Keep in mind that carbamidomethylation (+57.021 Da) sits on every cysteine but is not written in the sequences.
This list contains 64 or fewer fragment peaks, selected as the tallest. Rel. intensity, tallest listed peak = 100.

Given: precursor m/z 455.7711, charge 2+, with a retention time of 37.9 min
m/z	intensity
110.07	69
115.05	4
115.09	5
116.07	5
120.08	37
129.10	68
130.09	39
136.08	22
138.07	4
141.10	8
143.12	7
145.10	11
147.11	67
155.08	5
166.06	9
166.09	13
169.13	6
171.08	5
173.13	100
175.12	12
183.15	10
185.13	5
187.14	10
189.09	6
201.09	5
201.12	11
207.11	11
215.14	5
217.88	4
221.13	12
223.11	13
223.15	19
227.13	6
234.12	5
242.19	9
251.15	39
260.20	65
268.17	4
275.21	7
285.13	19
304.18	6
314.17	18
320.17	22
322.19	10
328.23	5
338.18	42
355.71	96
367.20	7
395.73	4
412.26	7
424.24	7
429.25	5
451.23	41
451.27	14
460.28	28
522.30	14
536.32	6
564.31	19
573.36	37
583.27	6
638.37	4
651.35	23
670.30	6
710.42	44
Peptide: SIHLAEIK
Chance of being right: 99%
Modified residues: none
Chemical formula: C41H71N11O12
Theoretical neutral mass: 909.5284 Da
Explained intensity: 72%
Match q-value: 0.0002
Protein: 2-oxoglutarate dehydrogenase, mitochondrial (A0A0F7SJU1)
Residues the ladder does not order: none
Peak identities: 173.13: a2; 355.71: y6++; 110.07: imm(H); 129.10: y1-H2O; 147.11: y1; 260.20: y2; 710.42: y6; 338.18: b3; 451.23: int. HLAE; 251.15: int. IH; 130.09: y1-NH3; 573.36: y5; 460.28: y4; 651.35: b6; 320.17: b3-H2O; 223.15: int. IH-CO; 314.17: int. LAE; 522.30: b5; 451.27: b4; 201.12: b2; 322.19: int. HLA; 242.19: y2-H2O; 412.26: y7++; 185.13: int. LA; 201.09: int. AE

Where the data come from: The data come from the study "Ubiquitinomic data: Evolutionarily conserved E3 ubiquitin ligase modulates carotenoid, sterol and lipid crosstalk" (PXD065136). Sample origin: Phaffia rhodozyma. Sample conditions: strain: CBS 6938; genotype: wild type; material: cells; time: 12 h culture; extract: K-ε-GG ubiquitin remnant peptide enrichment. Protease used: trypsin. Which instrument and fragmentation? Q Exactive HF-X and HCD.